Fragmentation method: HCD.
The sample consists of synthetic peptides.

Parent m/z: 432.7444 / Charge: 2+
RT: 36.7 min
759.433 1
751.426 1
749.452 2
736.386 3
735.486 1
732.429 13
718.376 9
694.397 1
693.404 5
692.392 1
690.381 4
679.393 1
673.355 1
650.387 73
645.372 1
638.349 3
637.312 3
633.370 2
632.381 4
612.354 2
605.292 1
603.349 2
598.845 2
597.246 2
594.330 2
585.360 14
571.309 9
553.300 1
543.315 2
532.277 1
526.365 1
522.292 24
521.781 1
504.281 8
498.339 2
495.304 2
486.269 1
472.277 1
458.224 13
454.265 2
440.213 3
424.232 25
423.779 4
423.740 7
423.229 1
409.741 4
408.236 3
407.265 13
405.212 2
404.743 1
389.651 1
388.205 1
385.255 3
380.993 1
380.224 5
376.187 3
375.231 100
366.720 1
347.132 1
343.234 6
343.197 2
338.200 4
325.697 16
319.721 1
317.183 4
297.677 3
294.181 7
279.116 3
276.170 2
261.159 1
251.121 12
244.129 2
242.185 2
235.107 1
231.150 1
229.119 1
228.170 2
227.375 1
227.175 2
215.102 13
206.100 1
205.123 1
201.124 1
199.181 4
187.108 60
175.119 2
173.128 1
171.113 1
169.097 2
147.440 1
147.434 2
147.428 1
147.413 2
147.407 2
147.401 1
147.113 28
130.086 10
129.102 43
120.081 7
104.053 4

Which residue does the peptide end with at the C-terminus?
That is lysine (K).

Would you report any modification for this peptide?
The answer is no.

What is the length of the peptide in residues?
7 amino acid residues.

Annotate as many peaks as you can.
375.231 -> y6++; 650.387 -> y5+; 187.108 -> a2+; 129.102 -> y1-H2O+; 147.113 -> y1+; 424.232 -> p-NH3++; 522.292 -> y4+; 325.697 -> y5++; 407.265 -> y3+; 458.224 -> b4+; 732.429 -> y6-NH3+; 215.102 -> b2+; 130.086 -> y1-NH3+; 571.309 -> b5+; 718.376 -> b6+; 504.281 -> y4-H2O+; 294.181 -> y2+; 423.740 -> p-H2O++; 120.081 -> imm(F); 632.381 -> y5-H2O+; 317.183 -> y5-NH3++; 690.381 -> a6+; 440.213 -> b4-H2O+; 376.187 -> int DLF; 749.452 -> y6+; 228.170 -> int VK; 343.197 -> b3+; 276.170 -> y2-H2O+; 244.129 -> int KD; 543.315 -> a5+; 366.720 -> y6-NH3++; 261.159 -> int LF; 201.124 -> int DL-CO; 229.119 -> int DL; 553.300 -> b5-H2O+

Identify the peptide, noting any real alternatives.
DVKDLFK (very strong, 99%)